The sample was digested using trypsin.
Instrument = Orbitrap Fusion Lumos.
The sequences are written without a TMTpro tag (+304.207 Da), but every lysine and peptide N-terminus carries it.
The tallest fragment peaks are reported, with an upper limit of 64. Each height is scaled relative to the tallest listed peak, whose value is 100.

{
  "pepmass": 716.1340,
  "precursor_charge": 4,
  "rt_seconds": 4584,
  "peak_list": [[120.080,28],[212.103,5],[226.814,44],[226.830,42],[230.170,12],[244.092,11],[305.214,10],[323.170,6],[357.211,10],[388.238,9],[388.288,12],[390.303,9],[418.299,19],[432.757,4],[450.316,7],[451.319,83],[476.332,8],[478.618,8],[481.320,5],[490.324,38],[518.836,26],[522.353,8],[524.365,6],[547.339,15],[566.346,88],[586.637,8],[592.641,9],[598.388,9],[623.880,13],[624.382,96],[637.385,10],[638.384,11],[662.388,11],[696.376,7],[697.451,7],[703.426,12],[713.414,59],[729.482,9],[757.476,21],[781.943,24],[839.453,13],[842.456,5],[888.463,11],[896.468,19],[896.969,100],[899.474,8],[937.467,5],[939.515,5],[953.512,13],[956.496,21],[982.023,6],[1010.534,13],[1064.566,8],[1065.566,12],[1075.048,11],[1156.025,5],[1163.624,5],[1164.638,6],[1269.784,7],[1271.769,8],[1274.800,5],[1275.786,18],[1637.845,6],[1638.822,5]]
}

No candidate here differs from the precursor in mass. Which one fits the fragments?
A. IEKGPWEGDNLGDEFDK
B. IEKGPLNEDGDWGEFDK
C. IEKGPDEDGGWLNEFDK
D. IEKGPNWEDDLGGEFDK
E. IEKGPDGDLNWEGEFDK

D

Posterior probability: 99%
Assigned peaks: 451.32 [y1 +K], 566.35 [y2 +D], 713.41 [y3 +F], 357.21 [y3^2], 842.46 [y4 +E], 899.47 [y5 +G], 956.50 [y6 +G], 418.30 [b1 +I], 547.34 [b2 +E], 490.32 [b3^2 +K], 518.84 [b4^2 +G], 624.38 [b6^2 +PN], 781.94 [b8^2 +WE], 839.45 [b9^2 +D], 896.97 [b10^2 +D], 953.51 [b11^2 +L], 982.02 [b12^2 +G], 1010.53 [b13^2 +G], 1075.05 [b14^2 +E], 481.32 [b3-H2O^2], 888.46 [b10-NH3^2], 390.30 [a1], 212.10 [internal PN], 244.09 [internal GGE], 120.08 [imm F], 305.21 [cleaved tag]